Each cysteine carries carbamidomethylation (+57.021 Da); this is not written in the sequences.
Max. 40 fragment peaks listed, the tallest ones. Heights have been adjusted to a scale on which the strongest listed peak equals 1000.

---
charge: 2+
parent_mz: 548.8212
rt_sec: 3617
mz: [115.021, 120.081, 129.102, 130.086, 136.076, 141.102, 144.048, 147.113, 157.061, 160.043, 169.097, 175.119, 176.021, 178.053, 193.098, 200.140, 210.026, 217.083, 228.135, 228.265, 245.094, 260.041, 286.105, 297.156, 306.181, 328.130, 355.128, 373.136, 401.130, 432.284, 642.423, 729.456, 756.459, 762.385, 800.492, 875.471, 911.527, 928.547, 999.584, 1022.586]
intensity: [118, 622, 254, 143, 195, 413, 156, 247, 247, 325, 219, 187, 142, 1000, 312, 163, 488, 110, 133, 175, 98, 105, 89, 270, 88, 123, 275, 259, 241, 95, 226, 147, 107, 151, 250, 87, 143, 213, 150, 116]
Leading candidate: PAQASPLTALK
Assignment confidence: 99%
Alternative assignments: nothing close
Modifications: none
Elemental formula: C49H85N13O15
Precursor error: -0.9 ppm
Cleavages seen: 7 of 10
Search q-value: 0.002
Residues whose order the peaks leave open: P6-L7, T8-L10
Assignments: 147.113: y1, 432.284: y4, 642.423: y6, 729.456: y7, 800.492: y8, 928.547: y9, 999.584: y10, 169.097: b2, 297.156: b3, 129.102: y1-H2O, 130.086: y1-NH3, 911.527: y9-NH3, 141.102: a2

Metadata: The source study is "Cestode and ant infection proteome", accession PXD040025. Sample organism: Temnothorax nylanderi. The enzyme used for digestion was trypsin. The spectra come from Q Exactive HF, and fragmentation was by HCD.